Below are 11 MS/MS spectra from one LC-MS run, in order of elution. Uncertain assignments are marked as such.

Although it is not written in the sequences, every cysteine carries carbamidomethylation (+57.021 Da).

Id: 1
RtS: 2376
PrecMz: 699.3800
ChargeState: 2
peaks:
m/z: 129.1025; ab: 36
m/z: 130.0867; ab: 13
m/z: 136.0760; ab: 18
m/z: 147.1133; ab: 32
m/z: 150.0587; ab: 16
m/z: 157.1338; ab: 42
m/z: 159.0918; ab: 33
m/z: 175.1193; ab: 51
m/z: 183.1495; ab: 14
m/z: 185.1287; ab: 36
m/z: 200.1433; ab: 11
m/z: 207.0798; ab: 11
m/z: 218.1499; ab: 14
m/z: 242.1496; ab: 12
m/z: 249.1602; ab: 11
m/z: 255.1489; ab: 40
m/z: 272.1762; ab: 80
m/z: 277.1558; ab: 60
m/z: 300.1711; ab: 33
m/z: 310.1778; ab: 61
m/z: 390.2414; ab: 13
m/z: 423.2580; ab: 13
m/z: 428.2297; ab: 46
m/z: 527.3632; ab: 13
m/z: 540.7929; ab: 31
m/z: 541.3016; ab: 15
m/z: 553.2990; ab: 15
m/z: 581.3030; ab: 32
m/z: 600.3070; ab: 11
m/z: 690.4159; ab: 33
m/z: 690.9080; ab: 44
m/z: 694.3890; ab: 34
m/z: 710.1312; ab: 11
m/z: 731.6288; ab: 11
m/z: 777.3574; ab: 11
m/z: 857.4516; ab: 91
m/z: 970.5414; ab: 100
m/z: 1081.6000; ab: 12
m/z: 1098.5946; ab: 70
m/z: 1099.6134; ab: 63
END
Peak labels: 136.08 = imm. Y | 159.09 = imm. W | 175.12 = y1 | 242.15 = int LQ | 249.16 = int LY-CO | 272.18 = a2 | 277.16 = int LY | 300.17 = b2 | 390.24 = int LYI | 428.23 = b3 | 540.79 = y8-H2O++ | 553.30 = int LYIY | 581.30 = y4 | 694.39 = y5 | 857.45 = y6 | 970.54 = y7 | 1098.59 = y8
Candidate peptides:
  WLQLYIYKDR (good)
Molecular formula: C68H100N16O16 | Cleavages seen: 6 of 9 | Measured neutral mass: 1396.745 Da | Residues the ladder does not order: W1-L2, Y7-D9

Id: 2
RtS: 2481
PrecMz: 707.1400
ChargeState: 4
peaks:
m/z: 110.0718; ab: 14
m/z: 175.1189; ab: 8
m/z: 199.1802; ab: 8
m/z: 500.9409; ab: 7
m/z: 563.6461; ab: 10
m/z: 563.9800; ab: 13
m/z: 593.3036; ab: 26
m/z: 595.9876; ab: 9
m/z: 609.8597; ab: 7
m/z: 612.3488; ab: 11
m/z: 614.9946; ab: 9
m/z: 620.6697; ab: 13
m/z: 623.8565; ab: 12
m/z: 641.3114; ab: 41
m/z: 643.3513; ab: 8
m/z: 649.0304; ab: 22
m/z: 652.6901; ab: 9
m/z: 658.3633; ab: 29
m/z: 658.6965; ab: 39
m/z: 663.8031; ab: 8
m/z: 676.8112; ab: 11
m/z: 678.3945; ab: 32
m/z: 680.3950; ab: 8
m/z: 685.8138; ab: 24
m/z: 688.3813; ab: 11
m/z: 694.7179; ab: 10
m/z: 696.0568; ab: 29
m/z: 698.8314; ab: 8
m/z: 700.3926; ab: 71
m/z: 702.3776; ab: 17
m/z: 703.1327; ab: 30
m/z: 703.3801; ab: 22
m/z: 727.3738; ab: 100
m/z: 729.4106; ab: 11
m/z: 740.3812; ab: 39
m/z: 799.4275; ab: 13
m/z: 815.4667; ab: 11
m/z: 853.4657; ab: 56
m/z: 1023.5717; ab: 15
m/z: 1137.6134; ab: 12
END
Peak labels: 110.07 = imm. H | 175.12 = y1 | 563.65 = b16+++ | 563.98 = b16+++ isotope | 612.35 = b6 | 620.67 = b18+++ | 641.31 = y6 | 658.36 = b19+++ | 658.70 = b19+++ isotope | 696.06 = b20+++ | 700.39 = y20+++ | 727.37 = b7 | 740.38 = y7 | 853.47 = y8 | 1023.57 = y10 | 1137.61 = y11
Candidate peptides:
  GILRGDDAREAVKHGLNGILVSNHGAR (good)
Molecular formula: C119H201N43O37 | Cleavages seen: 9 of 26 | Measured neutral mass: 2824.531 Da | Residues the ladder does not order: G1-D6, A8-L16, S22-A26

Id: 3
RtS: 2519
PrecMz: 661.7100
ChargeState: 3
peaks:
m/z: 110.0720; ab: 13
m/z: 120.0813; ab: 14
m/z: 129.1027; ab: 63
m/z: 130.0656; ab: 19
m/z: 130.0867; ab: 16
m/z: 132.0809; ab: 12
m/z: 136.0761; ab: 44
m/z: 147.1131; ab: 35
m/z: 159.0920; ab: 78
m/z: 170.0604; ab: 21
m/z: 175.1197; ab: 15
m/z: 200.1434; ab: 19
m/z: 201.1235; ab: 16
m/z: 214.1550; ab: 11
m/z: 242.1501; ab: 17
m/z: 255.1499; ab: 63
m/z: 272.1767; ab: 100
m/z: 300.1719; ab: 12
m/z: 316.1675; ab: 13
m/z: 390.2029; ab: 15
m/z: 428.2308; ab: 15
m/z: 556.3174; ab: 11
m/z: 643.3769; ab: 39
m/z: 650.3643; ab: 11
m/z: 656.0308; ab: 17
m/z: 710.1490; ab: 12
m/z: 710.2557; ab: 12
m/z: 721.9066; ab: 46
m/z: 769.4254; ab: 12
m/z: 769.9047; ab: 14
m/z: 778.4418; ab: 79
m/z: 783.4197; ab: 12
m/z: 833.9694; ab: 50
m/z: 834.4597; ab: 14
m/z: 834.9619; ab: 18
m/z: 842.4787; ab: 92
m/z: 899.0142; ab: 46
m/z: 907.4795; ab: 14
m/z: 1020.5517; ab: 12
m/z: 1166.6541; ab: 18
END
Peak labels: 129.10 = y1-H2O | 130.09 = y1-NH3 | 136.08 = imm. Y | 147.11 = y1 | 159.09 = imm. W | 201.12 = int VT | 214.16 = int LQ-CO | 242.15 = int LQ | 272.18 = a2 | 300.17 = b2 | 428.23 = b3 | 656.03 = precursor-NH3+++ | 721.91 = y11++ | 778.44 = y12++ | 833.97 = y13-NH3++ | 842.48 = y13++ | 899.01 = y14++ | 1166.65 = y9
Candidate peptides:
  WLQLYIYKDREVTKK (good)
Molecular formula: C94H147N23O24 | Cleavages seen: 6 of 14 | Measured neutral mass: 1982.108 Da | Residues the ladder does not order: Y5-I6, Y7-K14

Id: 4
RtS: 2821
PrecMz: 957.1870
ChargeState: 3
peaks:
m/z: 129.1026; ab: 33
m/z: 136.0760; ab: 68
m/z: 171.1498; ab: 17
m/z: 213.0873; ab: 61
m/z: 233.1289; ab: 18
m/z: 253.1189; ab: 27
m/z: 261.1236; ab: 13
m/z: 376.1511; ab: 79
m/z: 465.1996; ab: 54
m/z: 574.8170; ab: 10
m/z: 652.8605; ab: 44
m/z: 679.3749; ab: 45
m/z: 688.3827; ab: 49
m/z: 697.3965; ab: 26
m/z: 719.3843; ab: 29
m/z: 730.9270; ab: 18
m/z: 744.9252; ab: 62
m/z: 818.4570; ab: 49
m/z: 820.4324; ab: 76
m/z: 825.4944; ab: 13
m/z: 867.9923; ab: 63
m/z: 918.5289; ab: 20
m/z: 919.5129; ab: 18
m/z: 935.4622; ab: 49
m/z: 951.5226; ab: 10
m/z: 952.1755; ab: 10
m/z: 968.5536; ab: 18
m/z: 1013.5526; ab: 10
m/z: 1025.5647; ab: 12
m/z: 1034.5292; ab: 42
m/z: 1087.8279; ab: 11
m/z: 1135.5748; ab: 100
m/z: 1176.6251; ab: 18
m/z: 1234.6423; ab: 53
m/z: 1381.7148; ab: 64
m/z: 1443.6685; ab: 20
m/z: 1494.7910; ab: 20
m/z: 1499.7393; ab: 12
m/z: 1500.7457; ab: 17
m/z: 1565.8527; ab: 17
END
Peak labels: 136.08 = imm. Y | 233.13 = int PY-CO | 261.12 = int PY | 652.86 = b11++ | 679.37 = b12-H2O++ | 688.38 = b12++ | 697.40 = b6 | 719.38 = y6 | 744.93 = b13++ | 818.46 = b14++ | 820.43 = y7 | 825.49 = b7 | 867.99 = b15++ | 918.53 = b16++ | 935.46 = y8 | 951.52 = precursor-NH3+++ | 1013.55 = b9 | 1025.56 = b18++ | 1034.53 = y9 | 1135.57 = y10 | 1176.63 = b10 | 1234.64 = y11 | 1381.71 = y12 | 1494.79 = y13 | 1565.85 = y14
Candidate peptides:
  LVRQAEKMGYKAIFVTVDTPYLGNR (firm)
Molecular formula: C130H209N35O36S | Cleavages seen: 13 of 24 | Measured neutral mass: 2868.539 Da | Residues the ladder does not order: L1-E6, M8-G9, P20-R25

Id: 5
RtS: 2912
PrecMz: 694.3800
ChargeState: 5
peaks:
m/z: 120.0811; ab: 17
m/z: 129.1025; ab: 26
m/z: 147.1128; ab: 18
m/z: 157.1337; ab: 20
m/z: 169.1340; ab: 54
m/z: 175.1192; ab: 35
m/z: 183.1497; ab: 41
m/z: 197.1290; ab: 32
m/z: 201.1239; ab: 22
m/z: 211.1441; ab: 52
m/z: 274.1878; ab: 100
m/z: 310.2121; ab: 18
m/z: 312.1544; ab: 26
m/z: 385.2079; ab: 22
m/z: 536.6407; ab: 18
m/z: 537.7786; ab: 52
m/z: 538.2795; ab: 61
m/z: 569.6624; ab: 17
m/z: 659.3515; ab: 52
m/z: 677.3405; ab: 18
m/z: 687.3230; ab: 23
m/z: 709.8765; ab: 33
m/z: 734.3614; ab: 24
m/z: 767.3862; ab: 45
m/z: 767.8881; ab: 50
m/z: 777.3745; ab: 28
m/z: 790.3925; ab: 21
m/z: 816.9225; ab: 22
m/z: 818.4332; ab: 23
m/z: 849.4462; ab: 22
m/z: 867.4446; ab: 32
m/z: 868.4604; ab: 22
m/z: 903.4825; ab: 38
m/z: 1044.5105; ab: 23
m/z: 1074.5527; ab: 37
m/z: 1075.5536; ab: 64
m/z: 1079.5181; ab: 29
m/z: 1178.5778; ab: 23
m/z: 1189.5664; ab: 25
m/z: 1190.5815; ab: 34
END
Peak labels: 120.08 = imm. F | 175.12 = y1 | 274.19 = y2 | 659.35 = y11++ | 709.88 = y12++ | 767.39 = y13++ | 767.89 = y13++ isotope | 816.92 = y14++ | 867.44 = y15++
Candidate peptides:
  LVRQAEKMGYKAIFVTVDTPYLGNRLDDVR (tentative)
Measured neutral mass: 3466.864 Da

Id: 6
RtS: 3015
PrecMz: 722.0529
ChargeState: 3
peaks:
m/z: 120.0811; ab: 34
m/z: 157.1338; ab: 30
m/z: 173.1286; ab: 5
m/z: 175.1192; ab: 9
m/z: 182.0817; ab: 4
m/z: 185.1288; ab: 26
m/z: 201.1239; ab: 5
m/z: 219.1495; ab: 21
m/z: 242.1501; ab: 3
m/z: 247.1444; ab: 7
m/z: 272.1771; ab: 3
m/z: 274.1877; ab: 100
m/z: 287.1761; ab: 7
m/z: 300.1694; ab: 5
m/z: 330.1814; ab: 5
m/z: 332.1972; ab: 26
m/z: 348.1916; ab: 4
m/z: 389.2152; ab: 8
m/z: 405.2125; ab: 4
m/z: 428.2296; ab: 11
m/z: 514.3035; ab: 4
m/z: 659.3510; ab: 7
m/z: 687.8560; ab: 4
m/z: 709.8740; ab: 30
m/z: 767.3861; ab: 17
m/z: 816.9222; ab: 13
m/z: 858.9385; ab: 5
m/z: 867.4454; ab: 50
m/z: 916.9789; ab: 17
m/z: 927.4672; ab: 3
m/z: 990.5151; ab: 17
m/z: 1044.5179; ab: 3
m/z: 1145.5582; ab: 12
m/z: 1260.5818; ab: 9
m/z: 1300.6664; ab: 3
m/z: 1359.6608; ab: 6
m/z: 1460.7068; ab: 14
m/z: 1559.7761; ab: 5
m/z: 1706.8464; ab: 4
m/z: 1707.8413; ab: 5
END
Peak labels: 120.08 = imm. F | 157.13 = a2 | 173.13 = int VT-CO | 175.12 = y1 | 185.13 = b2 | 201.12 = int VT | 219.15 = int FV-CO | 247.14 = int FV | 274.19 = y2 | 330.18 = int FVT-H2O | 332.20 = b3 | 348.19 = int FVT | 389.22 = y3 | 514.30 = b5-H2O | 659.35 = y11++ | 709.87 = y12++ | 767.39 = y13++ | 816.92 = y14++ | 858.94 = y15-NH3++ | 867.45 = y15++ | 916.98 = y16++ | 927.47 = y8-NH3 | 990.52 = y17++ | 1300.67 = y11-NH3
Candidate peptides:
  AIFVTVDTPYLGNRLDDVR (firm)
Molecular formula: C97H154N26O30 | Cleavages seen: 10 of 18 | Measured neutral mass: 2163.137 Da | Residues the ladder does not order: A1-I2, P9-D16

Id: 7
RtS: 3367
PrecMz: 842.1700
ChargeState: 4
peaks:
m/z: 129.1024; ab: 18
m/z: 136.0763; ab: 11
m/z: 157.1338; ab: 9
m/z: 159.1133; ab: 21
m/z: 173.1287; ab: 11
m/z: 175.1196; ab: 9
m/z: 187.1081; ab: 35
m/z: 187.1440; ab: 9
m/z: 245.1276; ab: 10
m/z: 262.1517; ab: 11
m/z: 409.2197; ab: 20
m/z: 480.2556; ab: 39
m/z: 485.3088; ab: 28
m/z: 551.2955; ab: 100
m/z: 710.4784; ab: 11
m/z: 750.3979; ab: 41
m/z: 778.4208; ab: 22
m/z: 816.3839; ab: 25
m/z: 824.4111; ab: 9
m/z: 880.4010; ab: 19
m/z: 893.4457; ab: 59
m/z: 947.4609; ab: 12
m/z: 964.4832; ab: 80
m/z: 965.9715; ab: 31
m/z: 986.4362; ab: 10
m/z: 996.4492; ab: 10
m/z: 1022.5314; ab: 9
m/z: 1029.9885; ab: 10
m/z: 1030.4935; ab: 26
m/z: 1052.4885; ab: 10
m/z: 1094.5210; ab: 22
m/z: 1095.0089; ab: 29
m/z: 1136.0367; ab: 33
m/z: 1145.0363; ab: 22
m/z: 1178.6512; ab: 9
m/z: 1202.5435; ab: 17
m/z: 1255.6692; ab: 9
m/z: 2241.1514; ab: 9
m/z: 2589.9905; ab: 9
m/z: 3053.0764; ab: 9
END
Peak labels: 136.08 = imm. Y | 159.11 = a2 | 175.12 = y1 | 187.11 = b2 | 245.13 = y2-NH3 | 262.15 = y2 | 409.22 = y3 | 480.26 = y4 | 551.30 = y5 | 778.42 = y7 | 893.45 = y8 | 947.46 = y9-NH3 | 964.48 = y9 | 1029.99 = b18++ | 1094.52 = b19++ | 1136.04 = b20-H2O++ | 1145.04 = b20++
Candidate peptides:
  SVLPKSIYDYYRSGANDEETLADNIAAFSR (good)
Molecular formula: C148H225N39O51 | Cleavages seen: 12 of 29 | Measured neutral mass: 3364.651 Da | Residues the ladder does not order: S1-V2, L3-E18, N24-I25

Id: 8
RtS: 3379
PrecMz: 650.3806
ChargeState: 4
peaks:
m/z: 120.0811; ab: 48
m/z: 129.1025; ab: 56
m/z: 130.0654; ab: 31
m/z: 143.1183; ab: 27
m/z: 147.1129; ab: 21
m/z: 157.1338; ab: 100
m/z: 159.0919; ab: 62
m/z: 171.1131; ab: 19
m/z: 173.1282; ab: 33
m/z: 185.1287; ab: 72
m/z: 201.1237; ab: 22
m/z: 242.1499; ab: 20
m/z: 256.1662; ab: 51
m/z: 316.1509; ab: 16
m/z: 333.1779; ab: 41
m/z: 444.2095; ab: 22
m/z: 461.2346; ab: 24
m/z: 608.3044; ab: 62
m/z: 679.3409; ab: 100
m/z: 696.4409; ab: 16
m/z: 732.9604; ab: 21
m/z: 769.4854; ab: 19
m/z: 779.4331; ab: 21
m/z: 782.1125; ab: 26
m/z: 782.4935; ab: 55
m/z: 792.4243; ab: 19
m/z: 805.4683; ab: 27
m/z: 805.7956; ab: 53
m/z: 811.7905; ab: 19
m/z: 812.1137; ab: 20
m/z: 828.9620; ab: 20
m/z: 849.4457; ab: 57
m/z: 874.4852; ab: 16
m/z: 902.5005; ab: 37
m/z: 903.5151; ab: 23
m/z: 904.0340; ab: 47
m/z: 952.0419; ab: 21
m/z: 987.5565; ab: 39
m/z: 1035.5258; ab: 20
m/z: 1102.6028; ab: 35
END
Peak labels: 120.08 = imm. F | 129.10 = y1-H2O | 143.12 = int LG-CO | 147.11 = y1 | 157.13 = a2 | 159.09 = imm. W | 171.11 = int LG | 185.13 = b2 | 242.15 = int ALG | 256.17 = b3 | 316.15 = y3-NH3 | 333.18 = y3 | 444.21 = y4-NH3 | 461.23 = y4 | 608.30 = y5 | 679.34 = y6 | 696.44 = b8 | 732.96 = b15++ | 779.43 = y14++ | 782.49 = b16++ | 792.42 = y7 | 805.47 = y23+++ | 805.80 = y23+++ isotope | 828.96 = y15++ | 849.45 = y8 | 902.50 = y16++ | 904.03 = b18++ | 952.04 = y17++ | 987.56 = y18++ | 1035.53 = y9
Candidate peptides:
  ALALGAKAVFVGRPIVWGLAFQGEK (firm)
Molecular formula: C124H196N32O29 | Cleavages seen: 16 of 24 | Measured neutral mass: 2597.493 Da | Residues the ladder does not order: A1-L2, L4-K7, G12-I15, G23-E24

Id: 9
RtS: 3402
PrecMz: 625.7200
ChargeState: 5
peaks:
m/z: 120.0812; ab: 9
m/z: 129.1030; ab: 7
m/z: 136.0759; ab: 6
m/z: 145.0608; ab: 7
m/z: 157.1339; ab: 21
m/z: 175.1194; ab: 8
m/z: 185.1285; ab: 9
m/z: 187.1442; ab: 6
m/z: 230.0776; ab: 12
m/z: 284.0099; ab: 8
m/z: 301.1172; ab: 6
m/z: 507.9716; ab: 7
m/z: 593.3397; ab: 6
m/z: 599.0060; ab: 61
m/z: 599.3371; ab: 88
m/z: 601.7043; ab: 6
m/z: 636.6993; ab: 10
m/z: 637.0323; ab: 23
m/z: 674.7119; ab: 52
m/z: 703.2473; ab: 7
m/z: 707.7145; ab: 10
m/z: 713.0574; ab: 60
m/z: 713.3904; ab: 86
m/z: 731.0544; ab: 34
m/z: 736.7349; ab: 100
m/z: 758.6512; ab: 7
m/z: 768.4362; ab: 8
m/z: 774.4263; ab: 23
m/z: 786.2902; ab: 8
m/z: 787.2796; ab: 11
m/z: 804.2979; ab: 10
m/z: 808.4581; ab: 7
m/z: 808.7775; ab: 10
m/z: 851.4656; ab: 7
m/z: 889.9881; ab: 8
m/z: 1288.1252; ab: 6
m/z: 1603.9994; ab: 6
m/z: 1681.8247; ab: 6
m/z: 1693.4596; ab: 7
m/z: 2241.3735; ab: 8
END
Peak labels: 120.08 = imm. F | 136.08 = imm. Y | 145.06 = b2 | 157.13 = int LA-CO | 175.12 = y1 | 185.13 = int LA | 230.08 = int ND | 301.12 = int AND | 599.01 = y14+++ | 599.34 = y14+++ isotope | 636.70 = y15+++ | 674.71 = y16+++ | 703.25 = b7 | 713.06 = y17+++ | 713.39 = y17+++ isotope | 736.73 = y18+++ | 774.43 = y19+++ | 786.29 = b8-H2O | 787.28 = b8-NH3 | 804.30 = b8
Candidate peptides:
  SGANDEETLADNIAAFSRWKLYPRMLR (good)
Molecular formula: C137H214N40O42S | Cleavages seen: 9 of 26 | Measured neutral mass: 3123.564 Da | Residues the ladder does not order: S1-G2, A3-E7, A14-L26

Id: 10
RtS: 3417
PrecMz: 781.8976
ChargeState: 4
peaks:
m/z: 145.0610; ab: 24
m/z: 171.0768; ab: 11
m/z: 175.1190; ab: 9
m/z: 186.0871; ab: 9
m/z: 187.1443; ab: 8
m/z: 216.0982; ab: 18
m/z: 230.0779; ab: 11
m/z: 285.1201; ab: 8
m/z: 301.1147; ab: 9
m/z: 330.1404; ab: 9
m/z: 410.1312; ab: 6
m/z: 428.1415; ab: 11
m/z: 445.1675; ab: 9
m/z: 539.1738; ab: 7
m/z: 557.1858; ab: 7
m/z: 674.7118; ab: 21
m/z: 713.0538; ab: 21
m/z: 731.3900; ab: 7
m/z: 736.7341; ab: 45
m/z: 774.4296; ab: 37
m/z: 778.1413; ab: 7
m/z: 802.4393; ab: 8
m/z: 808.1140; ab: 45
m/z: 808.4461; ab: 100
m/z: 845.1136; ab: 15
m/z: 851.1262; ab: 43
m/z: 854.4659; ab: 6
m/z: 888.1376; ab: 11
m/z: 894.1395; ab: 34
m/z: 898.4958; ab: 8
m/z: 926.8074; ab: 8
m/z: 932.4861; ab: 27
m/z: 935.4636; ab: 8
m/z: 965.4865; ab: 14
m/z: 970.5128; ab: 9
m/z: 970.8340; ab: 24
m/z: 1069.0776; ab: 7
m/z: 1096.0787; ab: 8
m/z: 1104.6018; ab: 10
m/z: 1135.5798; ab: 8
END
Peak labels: 145.06 = b2 | 175.12 = y1 | 186.09 = int AN | 216.10 = b3 | 230.08 = int ND | 301.11 = int AND | 330.14 = b4 | 428.14 = b5-NH3 | 445.17 = b5 | 557.19 = b6-NH3 | 674.71 = y16+++ | 713.05 = y17+++ | 736.73 = y18+++ | 774.43 = y19+++ | 808.11 = y20+++ | 808.45 = y20+++ isotope | 851.13 = y21+++ | 894.14 = y22+++ | 932.49 = y23+++ | 1069.08 = y17++ | 1096.08 = y18-NH3++ | 1104.60 = y18++
Candidate peptides:
  SGANDEETLADNIAAFSRWKLYPRMLR (good)
Molecular formula: C137H214N40O42S | Cleavages seen: 11 of 26 | Measured neutral mass: 3123.561 Da | Residues the ladder does not order: S1-G2, N12-L26

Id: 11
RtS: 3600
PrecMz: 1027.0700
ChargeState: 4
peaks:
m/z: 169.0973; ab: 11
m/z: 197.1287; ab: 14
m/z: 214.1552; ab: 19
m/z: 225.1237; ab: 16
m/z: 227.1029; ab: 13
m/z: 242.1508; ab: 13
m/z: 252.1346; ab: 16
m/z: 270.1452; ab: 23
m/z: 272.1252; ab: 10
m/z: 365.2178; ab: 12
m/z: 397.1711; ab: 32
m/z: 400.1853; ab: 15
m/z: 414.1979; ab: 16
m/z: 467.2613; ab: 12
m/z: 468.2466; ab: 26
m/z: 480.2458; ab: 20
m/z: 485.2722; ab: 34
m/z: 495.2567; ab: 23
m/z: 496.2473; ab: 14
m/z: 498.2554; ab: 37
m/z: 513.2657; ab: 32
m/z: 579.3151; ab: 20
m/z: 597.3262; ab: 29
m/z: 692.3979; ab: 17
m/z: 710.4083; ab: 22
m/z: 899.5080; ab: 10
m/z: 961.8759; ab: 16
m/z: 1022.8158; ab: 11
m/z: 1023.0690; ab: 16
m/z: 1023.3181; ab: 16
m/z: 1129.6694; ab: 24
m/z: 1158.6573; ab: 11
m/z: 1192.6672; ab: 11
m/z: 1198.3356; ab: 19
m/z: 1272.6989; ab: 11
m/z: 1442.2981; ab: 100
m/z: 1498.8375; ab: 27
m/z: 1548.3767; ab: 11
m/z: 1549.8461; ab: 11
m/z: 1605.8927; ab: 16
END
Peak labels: 169.10 = int PA | 197.13 = int VP | 214.16 = a2 | 225.12 = b2-NH3 | 227.10 = int PE | 242.15 = b2 | 252.13 = int PAT-H2O | 270.15 = int PAT | 272.13 = int DGV | 397.17 = b4-NH3 | 414.20 = b4 | 485.27 = a5 | 495.26 = b5-H2O | 496.25 = b5-NH3 | 498.26 = int PATID | 513.27 = b5 | 597.33 = int PATIDV | 961.88 = y27+++ | 1022.82 = precursor-NH3++++ | 1023.07 = precursor-NH3++++ isotope | 1023.32 = precursor-NH3++++ 2nd isotope | 1129.67 = y11 | 1158.66 = y22++ | 1198.34 = y34+++ | 1272.70 = y24++ | 1442.30 = y27++ | 1498.84 = y28++ | 1548.38 = y29++ | 1605.89 = y30++
Candidate peptides:
  QLDGVPATIDVLPEIVEAVEGKVEVFLDGGVRKGTDVLK (good)
Molecular formula: C184H306N46O59 | Cleavages seen: 10 of 38 | Measured neutral mass: 4104.251 Da | Residues the ladder does not order: Q1-L2, D3-G4, P6-I9, P13-I15, V16-E17, A18-D28, G29-K39

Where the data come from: Sample organism: Homo sapiens. The digest was prepared with trypsin. The fragments were produced by HCD.